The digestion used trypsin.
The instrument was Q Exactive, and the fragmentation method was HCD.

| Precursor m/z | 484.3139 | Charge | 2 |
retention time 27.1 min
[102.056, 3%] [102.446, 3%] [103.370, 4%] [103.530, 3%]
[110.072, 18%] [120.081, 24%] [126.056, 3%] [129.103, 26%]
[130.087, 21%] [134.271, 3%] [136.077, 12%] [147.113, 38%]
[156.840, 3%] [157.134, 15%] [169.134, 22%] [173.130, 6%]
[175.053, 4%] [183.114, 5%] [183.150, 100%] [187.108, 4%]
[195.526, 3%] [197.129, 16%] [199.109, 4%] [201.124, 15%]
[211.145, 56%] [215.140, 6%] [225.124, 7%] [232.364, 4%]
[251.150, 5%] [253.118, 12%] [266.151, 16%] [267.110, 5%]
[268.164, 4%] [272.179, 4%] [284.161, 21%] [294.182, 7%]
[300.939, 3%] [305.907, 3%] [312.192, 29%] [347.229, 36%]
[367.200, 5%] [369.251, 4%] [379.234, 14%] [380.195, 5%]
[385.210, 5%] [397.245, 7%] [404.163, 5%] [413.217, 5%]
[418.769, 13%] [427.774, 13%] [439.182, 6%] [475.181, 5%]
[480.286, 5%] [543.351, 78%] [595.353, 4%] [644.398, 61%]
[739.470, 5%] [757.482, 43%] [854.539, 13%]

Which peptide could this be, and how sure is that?
LPLTPVSLK (prob. 99%)

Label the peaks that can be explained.
129.103 [y1-H2O], 130.087 [y1-NH3], 147.113 [y1], 169.134 [internal PV-CO], 173.130 [internal SL-CO], 183.114 [internal SL-H2O], 183.150 [a2], 187.108 [internal VS], 197.129 [internal PV], 199.109 [internal TP], 201.124 [internal SL], 211.145 [b2], 215.140 [y4-NH3++], 266.151 [internal PVS-H2O], 272.179 [y5++], 284.161 [internal PVS], 294.182 [internal PLT-H2O], 312.192 [internal PLT], 347.229 [y3], 385.210 [internal TPVS], 397.245 [internal PVSL], 418.769 [y8-H2O++], 427.774 [y8++], 543.351 [y5], 644.398 [y6], 739.470 [y7-H2O], 757.482 [y7], 854.539 [y8]